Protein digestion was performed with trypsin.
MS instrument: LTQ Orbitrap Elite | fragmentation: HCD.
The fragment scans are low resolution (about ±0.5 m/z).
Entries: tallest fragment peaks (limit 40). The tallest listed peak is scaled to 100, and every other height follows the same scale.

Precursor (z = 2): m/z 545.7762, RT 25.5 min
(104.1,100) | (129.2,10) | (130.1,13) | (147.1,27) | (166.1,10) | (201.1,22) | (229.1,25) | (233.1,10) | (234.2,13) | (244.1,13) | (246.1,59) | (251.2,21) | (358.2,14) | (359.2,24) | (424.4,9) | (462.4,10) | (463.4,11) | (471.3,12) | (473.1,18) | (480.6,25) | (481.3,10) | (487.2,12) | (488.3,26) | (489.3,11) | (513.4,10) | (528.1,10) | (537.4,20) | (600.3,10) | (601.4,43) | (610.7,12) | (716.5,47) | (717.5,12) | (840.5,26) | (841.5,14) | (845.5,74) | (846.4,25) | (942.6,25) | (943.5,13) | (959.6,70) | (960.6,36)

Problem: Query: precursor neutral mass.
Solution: 1089.538 Da; that is (m/z − 1.00728) times 2.

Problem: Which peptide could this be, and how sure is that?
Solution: MNEDIEIVK [99%]

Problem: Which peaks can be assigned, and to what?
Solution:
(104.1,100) ? | (129.2,10) y1-H2O | (130.1,13) y1-NH3 | (147.1,27) y1 | (166.1,10) ? | (201.1,22) ? | (229.1,25) b2-NH3 | (233.1,10) ? | (234.2,13) ? | (244.1,13) ? | (246.1,59) b2 or y2 | (251.2,21) ? | (358.2,14) b3-NH3 | (359.2,24) y3 | (424.4,9) ? | (462.4,10) ? | (463.4,11) ? | (471.3,12) y4-NH3 or y8-H2O 2+ | (473.1,18) b4-NH3 | (480.6,25) ? | (481.3,10) ? | (487.2,12) ? | (488.3,26) y4 | (489.3,11) y4 isotope | (513.4,10) ? | (528.1,10) ? | (537.4,20) ? | (600.3,10) ? | (601.4,43) y5 | (610.7,12) ? | (716.5,47) y6 | (717.5,12) y6 isotope | (840.5,26) ? | (841.5,14) ? | (845.5,74) y7 | (846.4,25) y7 isotope | (942.6,25) ? | (943.5,13) ? | (959.6,70) y8 | (960.6,36) y8 isotope

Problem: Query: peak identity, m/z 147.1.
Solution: m/z 147.1 is assigned as y1, that is, the last residue (K), charge 1+.

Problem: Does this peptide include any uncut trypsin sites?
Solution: It has none.

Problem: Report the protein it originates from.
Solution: UvrABC system protein A (Ccel_3265, B8I0Z8, Ruminiclostridium cellulolyticum), residues 1 to 9.